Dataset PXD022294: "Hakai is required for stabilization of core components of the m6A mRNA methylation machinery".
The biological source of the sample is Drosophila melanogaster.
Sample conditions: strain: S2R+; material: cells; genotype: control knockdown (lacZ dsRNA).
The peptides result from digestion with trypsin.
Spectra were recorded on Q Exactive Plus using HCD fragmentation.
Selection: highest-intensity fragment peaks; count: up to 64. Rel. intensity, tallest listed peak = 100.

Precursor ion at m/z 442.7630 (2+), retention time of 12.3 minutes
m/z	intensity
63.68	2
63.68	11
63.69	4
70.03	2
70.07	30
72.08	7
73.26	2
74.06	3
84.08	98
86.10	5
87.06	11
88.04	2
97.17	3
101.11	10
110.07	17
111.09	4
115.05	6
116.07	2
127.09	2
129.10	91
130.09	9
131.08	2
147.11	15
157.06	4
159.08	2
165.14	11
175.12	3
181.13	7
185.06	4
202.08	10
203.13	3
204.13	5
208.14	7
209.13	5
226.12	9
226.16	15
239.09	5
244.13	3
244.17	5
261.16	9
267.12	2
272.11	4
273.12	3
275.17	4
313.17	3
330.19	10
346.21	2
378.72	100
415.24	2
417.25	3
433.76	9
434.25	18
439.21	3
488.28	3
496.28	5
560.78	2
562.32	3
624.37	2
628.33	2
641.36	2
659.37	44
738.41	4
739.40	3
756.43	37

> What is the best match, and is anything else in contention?
1. KPPTTVNK, probability 99%

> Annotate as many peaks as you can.
147.11	y1 +K
261.16	y2 +N
562.32	y5 +TTV
659.37	y6 +P
330.19	y6++
756.43	y7 +P
378.72	y7++
226.16	b2 +KP
624.37	b6
738.41	b7 +N
129.10	y1-H2O
130.09	y1-NH3
244.13	y2-NH3
641.36	y6-H2O
739.40	y7-NH3
208.14	b2-H2O
209.13	b2-NH3
101.11	a1
433.76	precursor-H2O++
434.25	precursor-NH3++
496.28	PPTTV internal
70.07	imm P
72.08	imm V
74.06	imm T
84.08	imm K-NH3
87.06	imm N

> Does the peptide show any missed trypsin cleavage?
Missed cleavages: none.

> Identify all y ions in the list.
y1, y2, y5, y6 and y7.